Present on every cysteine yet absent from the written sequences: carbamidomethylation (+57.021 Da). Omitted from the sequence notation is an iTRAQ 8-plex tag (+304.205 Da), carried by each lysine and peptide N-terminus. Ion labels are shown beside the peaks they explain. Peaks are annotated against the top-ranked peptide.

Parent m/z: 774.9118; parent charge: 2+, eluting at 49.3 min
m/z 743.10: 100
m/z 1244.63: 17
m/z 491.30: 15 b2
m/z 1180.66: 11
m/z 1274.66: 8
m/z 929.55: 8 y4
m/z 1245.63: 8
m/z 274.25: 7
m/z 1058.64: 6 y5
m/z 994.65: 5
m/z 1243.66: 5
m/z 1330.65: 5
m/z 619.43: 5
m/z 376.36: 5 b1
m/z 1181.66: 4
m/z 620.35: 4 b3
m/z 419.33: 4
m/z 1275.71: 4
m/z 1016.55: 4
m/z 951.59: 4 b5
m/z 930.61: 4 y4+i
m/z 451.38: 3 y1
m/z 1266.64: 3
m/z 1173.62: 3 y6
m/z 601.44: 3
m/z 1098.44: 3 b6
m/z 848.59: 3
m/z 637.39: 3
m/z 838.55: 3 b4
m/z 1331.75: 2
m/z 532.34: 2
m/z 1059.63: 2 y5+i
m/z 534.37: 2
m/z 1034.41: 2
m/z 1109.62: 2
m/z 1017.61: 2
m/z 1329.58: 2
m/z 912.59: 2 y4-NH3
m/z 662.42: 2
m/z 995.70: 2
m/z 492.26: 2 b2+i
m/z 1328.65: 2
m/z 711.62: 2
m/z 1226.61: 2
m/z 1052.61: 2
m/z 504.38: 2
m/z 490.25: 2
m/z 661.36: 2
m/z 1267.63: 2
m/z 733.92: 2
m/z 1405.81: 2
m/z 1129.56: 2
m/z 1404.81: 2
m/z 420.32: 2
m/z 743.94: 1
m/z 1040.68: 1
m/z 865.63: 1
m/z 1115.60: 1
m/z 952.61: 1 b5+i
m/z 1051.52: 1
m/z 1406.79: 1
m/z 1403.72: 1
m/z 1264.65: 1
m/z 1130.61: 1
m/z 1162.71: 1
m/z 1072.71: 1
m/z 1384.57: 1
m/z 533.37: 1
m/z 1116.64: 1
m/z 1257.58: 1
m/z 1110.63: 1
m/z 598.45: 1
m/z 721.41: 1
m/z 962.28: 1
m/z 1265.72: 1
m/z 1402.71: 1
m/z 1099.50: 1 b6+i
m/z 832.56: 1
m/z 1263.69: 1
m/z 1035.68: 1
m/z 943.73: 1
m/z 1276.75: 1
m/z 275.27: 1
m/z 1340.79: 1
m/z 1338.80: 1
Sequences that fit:
  ADEW[Dioxidation]LM[Oxidation]K [40%]
  anything else [60%]
Neutral mass: 1547.809 Da

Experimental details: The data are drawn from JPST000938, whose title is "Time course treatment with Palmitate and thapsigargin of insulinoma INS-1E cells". Derived from Rattus rattus. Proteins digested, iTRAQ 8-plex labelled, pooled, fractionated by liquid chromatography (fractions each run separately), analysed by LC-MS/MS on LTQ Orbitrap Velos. Recorded for this sample: material: INS-1E insulinoma cells; strain: INS-1E. Protease used: trypsin. These are CID spectra acquired on LTQ Orbitrap Velos. Fragments were measured at unit resolution, so match them within 0.5 m/z.